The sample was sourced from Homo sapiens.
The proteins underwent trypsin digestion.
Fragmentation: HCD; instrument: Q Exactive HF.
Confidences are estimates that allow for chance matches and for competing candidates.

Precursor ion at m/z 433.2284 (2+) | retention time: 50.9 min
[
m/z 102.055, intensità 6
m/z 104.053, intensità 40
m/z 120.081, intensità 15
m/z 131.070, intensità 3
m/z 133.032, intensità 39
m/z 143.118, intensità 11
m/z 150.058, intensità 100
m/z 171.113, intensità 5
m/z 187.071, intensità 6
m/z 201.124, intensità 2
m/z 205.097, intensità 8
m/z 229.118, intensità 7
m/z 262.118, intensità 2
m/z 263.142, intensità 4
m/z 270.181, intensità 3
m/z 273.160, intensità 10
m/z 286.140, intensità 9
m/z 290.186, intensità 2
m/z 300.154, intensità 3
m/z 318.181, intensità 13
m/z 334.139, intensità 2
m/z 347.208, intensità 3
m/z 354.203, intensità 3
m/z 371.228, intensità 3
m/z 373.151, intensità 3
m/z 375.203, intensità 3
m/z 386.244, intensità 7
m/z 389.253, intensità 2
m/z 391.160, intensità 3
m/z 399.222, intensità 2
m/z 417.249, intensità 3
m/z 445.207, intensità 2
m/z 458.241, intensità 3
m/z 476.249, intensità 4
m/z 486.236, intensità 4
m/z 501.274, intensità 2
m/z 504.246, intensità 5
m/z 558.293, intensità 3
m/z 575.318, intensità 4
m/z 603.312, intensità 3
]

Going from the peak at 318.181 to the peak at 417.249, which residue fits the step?
With a residue mass of 99.068, valine (V) matches the gap of 99.068.

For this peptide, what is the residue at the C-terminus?
Residue: methionine (M).

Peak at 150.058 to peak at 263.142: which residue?
The gap amounts to 113.084; the matching residue is leucine or isoleucine (L/I) at residue mass 113.084.

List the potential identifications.
1. FGIVEGLM (very strong)

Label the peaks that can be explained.
- E immonium, 102.055
- M immonium, 104.053
- F immonium, 120.081
- int. GI-CO, 143.118
- y1, 150.058
- int. GI, 171.113
- int. EG, 187.071
- int. VE-CO, 201.124
- b2, 205.097
- int. VE, 229.118
- y2, 263.142
- int. GIV, 270.181
- int. VEG, 286.140
- a3, 290.186
- int. EGL, 300.154
- b3, 318.181
- a4, 389.253
- int. GIVE, 399.222
- b4, 417.249
- a6, 575.318
- b6, 603.312

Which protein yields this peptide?
Glyceraldehyde-3-phosphate dehydrogenase (GAPDH, P04406), residues 168 to 175 (shared; other genes: 1).